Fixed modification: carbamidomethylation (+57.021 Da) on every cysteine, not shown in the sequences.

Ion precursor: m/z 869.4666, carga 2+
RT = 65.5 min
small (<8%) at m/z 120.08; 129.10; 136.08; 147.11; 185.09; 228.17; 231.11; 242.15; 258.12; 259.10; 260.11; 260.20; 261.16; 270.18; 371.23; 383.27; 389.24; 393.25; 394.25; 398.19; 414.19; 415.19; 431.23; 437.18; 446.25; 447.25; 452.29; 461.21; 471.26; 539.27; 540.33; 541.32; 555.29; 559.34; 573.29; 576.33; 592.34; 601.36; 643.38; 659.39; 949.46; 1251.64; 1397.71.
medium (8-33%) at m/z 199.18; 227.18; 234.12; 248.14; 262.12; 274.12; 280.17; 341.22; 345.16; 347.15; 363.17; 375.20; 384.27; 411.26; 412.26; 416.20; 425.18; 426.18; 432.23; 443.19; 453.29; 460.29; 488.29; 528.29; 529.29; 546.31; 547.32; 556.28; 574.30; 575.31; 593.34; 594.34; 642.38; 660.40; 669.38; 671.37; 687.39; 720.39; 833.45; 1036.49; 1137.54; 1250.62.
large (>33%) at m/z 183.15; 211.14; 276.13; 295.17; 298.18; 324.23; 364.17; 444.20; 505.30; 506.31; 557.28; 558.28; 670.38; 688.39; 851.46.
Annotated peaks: {"y1": 147.11, "y2": 260.20, "y3": 389.24, "y6": 720.39, "y8": 949.46, "y9": 1036.49, "y10": 1137.54, "y11": 1250.62, "y12": 1397.71, "b2": 227.18, "b3": 341.22, "b4": 488.29, "y1-H2O": 129.10, "y3-H2O": 371.23, "b4-NH3": 471.26, "a2": 199.18, "a4": 460.29, "immonium F": 120.08, "immonium Y": 136.08}
Suggested sequence: LLNFLTSNDPAYEIK 90%
Formula: C80H124N18O25
Theoretical neutral mass: 1736.8985 Da
Precursor error: +11.6 ppm
Bonds covered: 10 of 14
From protein: Vitellogenin domain-containing protein (PSYICH_LOCUS9674, A0A9P0D1N7)
Residues: 569-583
Measured neutral mass: 1736.919 Da
Residues whose order the peaks leave open: N8-D9, P10-Y12

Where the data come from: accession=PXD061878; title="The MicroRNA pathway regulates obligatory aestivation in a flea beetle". The biological material was derived from Psylliodes chrysocephalus. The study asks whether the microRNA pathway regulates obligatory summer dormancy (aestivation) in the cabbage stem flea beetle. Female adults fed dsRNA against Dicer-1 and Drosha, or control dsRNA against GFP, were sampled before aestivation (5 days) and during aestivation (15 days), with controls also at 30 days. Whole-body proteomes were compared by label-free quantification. Digestion was done with trypsin. Acquisition: HCD on Q Exactive.